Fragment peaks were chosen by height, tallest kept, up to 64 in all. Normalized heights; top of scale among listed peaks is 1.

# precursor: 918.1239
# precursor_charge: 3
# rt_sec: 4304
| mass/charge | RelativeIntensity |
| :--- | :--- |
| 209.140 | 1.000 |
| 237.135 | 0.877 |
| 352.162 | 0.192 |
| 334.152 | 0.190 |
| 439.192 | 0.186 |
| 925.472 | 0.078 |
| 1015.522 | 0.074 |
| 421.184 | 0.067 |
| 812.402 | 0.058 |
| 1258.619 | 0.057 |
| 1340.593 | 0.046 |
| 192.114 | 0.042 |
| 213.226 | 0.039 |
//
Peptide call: HVDSPLYLPSDDERIPQQAVWMR (confidence 0.90)
Calculated monoisotopic mass: 2751.3439 Da
Precursor error: +2.2 ppm
Share of listed intensity explained: 96%
Backbone bonds with an ion: 6 of 22
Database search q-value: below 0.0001
Residues the ladder does not order: H1-V2, P5-Y7, P9-I15, P16-R23
Fragment assignments: 1015.522 is y8, 1258.619 is y21 2+, 237.135 is b2, 352.162 is b3, 439.192 is b4, 812.402 is b7, 925.472 is b8, 334.152 is b3-H2O, 421.184 is b4-H2O, 209.140 is a2

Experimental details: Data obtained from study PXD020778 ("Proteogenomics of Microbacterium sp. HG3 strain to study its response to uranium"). Sample source (organism): Microbacterium sp. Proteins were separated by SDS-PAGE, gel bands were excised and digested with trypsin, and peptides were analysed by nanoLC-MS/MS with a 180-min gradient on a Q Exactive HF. Conditions of this sample: strain: HG3. Peptides were generated by digestion with trypsin. Spectra were acquired on Q Exactive HF.